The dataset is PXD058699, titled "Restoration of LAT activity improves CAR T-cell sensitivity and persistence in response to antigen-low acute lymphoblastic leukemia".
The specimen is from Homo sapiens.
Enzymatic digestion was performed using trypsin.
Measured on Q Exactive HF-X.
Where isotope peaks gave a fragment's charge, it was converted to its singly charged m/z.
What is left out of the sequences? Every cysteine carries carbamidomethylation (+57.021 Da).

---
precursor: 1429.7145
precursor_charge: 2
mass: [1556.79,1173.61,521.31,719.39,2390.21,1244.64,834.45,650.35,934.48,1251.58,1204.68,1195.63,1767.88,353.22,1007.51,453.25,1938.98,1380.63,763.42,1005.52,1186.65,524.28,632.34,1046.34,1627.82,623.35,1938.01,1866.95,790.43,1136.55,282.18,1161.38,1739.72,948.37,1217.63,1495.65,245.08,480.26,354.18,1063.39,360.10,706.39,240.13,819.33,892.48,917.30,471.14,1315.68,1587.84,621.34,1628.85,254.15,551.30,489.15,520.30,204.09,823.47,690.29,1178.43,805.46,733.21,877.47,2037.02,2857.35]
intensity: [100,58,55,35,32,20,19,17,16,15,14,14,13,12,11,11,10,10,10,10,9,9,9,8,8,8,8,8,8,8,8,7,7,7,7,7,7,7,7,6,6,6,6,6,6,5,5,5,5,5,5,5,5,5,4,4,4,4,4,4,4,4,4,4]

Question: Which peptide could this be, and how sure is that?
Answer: LASVPAGGAVAVS[+79.9663]AAPGSAAPAAGSAPAAAEEK[+4.0251] (confidence 99%)

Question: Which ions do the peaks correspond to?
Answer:
y4	480.26
y5	551.30
y7	719.39
y8	790.43
y9	877.47
y10	934.48
y11	1005.52
y13	1173.61
y14	1244.64
y15	1315.68
y18	1556.79
y19	1627.82
b10	823.47
y21-H3PO4	1767.88
y22-H3PO4	1866.95
y23-H3PO4	1938.01
y29-H3PO4	2390.21
y29-H3PO4(2+)	1195.63
b3-H2O	254.15
b4-H2O	353.22
b6-H2O	521.31
b9-H2O	706.39
b10-H2O	805.46
b15-H3PO4	1204.68
b20-H3PO4	1587.84
internal-AAP	240.13
internal-PAGGA	354.18
internal-PAGGAV	453.25

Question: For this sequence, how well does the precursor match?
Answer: Calc. m/z 1429.7153, error -0.6 ppm.

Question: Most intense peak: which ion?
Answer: m/z 1556.79 is labelled y18, which refers to the last 18 residues (PGSAAPAAGSAPAAAEEK), charge 1+.

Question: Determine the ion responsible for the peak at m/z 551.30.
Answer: The signal at m/z 551.30 corresponds to y5, namely the last 5 residues (AAEEK), charge 1+.